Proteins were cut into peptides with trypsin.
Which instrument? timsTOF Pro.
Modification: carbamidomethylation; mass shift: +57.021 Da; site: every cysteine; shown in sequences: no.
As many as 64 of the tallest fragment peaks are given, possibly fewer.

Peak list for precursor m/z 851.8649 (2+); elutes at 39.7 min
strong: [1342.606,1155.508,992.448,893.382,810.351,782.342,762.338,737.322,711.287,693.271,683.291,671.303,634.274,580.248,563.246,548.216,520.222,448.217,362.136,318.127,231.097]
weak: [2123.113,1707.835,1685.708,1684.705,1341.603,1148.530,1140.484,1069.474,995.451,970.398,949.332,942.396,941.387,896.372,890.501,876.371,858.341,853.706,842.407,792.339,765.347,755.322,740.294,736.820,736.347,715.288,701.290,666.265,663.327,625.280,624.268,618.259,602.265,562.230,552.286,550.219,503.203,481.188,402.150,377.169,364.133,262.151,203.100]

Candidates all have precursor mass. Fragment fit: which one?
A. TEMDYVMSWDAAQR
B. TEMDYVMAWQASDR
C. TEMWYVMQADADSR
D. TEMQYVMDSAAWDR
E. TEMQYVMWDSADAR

Answer: C

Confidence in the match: confident, 99%
Fragment assignments: y2 at 262.151, y4 at 448.217, y5 at 563.246, y6 at 634.274, y7 at 762.338, y8 at 893.382, y9 at 992.448, y10 at 1155.508, y11 at 1341.603, y11++ at 671.303, y12++ at 736.820, b2 at 231.097, b3 at 362.136, b4 at 548.216, b5 at 711.287, b6 at 810.351, b7 at 941.387, b9 at 1140.484, b5-H2O at 693.271, b6-H2O at 792.339, a2 at 203.100, a4 at 520.222, a5 at 683.291, int. MW at 318.127, int. MWY at 481.188, y11 iso1 at 1342.606